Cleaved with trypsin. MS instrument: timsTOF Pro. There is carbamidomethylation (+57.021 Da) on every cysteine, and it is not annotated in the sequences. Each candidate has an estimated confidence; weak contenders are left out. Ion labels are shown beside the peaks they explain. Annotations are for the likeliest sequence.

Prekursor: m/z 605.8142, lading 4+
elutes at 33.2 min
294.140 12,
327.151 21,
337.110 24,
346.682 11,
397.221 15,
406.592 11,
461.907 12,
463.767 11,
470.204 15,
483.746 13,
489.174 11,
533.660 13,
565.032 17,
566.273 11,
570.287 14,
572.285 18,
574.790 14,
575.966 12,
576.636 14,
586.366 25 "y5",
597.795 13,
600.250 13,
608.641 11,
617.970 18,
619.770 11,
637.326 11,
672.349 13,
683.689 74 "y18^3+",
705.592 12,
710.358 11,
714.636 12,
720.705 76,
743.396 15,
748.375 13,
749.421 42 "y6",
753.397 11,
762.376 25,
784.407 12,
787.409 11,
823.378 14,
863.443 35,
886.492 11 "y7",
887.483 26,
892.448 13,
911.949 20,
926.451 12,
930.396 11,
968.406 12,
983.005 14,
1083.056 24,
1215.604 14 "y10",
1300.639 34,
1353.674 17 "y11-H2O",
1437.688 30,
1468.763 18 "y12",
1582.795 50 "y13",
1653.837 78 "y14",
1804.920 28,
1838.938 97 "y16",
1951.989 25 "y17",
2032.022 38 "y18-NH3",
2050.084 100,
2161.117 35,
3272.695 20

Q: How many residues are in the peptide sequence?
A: 21 residues long.

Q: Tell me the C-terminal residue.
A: Residue: arginine (R).

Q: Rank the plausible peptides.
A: ENQPLNAANPRQSNHYGQIIR
ID confidence: 0.99

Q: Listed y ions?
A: y5, y6, y7, y10, y12, y13, y14, y16, y17 and y18.